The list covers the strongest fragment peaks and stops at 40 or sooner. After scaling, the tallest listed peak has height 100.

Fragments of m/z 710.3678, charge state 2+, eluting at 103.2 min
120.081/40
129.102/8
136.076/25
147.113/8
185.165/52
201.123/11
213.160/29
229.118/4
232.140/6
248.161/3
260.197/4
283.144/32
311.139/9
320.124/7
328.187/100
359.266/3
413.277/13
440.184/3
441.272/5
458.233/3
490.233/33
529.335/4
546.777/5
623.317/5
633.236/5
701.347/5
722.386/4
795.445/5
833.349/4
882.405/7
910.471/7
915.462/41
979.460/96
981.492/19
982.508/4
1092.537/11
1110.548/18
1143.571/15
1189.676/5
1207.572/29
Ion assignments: 147.113 is y1 +K, 260.197 is y2 +L, 882.405 is y7, 979.460 is y8 +P, 490.233 is y8(2+), 1092.537 is y9 +L, 546.777 is y9(2+), 1207.572 is y10 +D, 213.160 is b2 +LV, 328.187 is b3 +D, 441.272 is b4 +L, 129.102 is y1-18, 915.462 is y8-64, 458.233 is y8-64(2+), 1143.571 is y10-64, 185.165 is a2, 413.277 is a4, 201.123 is SL internal, 229.118 is DL internal, 633.236 is PC(+57.02)VM(+15.99)E internal
Proposed sequence: LVDLPC(+57.02)VM(+15.99)ESLK
Est. probability: 99%
Modifications: carbamidomethylation on C6 and oxidation on M8
Chemical formula: C61H106N14O20S2
Explained intensity: 70%
Bonds covered: 6 of 11
Protein match: Transcription initiation factor TFIID subunit 7 (TAF7, Q15545)
Location: 67-78
Organism: Homo sapiens

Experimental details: Sampled organism(s): Homo sapiens. Sample details: strain: HEK293T; material: cells. The sample was digested using trypsin. Fragmentation used: HCD.